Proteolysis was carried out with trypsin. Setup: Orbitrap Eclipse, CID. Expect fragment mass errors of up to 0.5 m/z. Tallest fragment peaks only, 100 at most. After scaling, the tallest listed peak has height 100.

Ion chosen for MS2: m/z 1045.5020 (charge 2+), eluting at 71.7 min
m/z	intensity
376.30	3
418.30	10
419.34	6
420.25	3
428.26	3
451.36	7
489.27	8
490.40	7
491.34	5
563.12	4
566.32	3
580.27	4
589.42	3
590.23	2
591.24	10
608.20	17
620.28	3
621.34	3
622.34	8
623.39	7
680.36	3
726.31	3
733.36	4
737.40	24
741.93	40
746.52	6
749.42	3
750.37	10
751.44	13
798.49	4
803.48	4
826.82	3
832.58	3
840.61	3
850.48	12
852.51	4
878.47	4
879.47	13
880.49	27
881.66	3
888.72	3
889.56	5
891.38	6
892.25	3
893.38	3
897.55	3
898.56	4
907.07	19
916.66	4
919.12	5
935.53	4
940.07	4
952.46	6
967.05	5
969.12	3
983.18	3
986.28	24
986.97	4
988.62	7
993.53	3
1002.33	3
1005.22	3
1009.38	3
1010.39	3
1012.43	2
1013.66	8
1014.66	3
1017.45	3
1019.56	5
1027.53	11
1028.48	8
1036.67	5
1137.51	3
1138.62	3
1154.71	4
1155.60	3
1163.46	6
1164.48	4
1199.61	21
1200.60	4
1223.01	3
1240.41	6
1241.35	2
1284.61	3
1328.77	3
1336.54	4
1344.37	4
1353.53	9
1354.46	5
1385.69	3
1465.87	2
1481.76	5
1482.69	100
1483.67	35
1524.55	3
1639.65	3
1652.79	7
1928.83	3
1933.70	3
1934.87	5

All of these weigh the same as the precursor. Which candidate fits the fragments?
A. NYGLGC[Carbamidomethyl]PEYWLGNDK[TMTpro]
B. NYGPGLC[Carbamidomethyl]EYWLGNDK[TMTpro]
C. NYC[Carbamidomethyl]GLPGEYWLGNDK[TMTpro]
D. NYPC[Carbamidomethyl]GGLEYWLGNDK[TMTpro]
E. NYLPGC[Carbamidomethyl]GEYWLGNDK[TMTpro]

NYC[Carbamidomethyl]GLPGEYWLGNDK[TMTpro], candidate C.

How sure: 99%
Peaks accounted for: y1+ +K[TMTpro] = 451.36 | y2+ +D = 566.32 | y3+ +N = 680.36 | y4+ +G = 737.40 | y5+ +L = 850.48 | y7+ +YW = 1199.61 | y8+ +E = 1328.77 | y9+ +G = 1385.69 | y10+ +P = 1482.69 | y10++ = 741.93 | y11++ +L = 798.49 | y12+ +G = 1652.79 | y13++ +C[Carbamidomethyl] = 907.07 | b5+ = 608.20 | b8+ +PGE = 891.38 | b10+ +YW = 1240.41 | b11+ +L = 1353.53 | b13+ +GN = 1524.55 | b14+ +D = 1639.65 | y6-NH3+ = 1019.56 | b5-NH3+ = 591.24 | b11-NH3+ = 1336.54 | a5+ = 580.27 | b8+ 13C = 892.25 | y7+ 13C = 1200.60 | b10+ 13C = 1241.35 | b11+ 13C = 1354.46 | y10+ 13C = 1483.67